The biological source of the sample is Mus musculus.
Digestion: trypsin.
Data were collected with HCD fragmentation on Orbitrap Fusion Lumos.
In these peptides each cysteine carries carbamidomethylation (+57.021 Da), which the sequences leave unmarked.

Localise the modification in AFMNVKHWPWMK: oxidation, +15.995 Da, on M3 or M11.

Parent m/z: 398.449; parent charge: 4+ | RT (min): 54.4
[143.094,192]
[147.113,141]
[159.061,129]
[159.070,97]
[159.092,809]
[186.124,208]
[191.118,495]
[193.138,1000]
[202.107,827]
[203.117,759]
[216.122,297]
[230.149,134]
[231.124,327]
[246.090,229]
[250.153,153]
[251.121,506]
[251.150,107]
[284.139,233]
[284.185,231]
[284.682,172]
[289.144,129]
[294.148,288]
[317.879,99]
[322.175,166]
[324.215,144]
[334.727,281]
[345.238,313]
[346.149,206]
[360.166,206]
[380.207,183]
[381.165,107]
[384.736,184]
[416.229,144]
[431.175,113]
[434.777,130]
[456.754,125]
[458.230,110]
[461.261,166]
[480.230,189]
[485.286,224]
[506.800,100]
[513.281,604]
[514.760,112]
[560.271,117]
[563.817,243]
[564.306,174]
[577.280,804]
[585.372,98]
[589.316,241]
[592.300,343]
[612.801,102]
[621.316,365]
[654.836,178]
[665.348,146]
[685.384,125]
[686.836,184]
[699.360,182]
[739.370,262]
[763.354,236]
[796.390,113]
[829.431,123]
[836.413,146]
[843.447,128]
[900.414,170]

A modification at M11 accounts for y2 at 294.148, y4 at 577.280 and y9 2+ at 621.316, whereas one at M3 does not. The answer is M11, corresponding to AFMNVKHWPWM(+15.99)K.

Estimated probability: 0.99
Fragment assignments:
- 147.113: y1
- 159.092: W immonium
- 191.118: a2
- 230.149: y2-CH4SO
- 289.144: y4 2+
- 294.148: y2
- 416.229: y3-CH4SO
- 431.175: PWM(+15.99) internal
- 458.230: y10 3+
- 480.230: y3
- 513.281: y4-CH4SO
- 514.760: y7 2+
- 577.280: y4
- 589.316: y9-CH4SO 2+
- 612.801: y9-NH3 2+
- 621.316: y9 2+
- 654.836: y10-CH4SO 2+
- 686.836: y10 2+
- 699.360: y5-CH4SO
- 763.354: y5
- 900.414: y6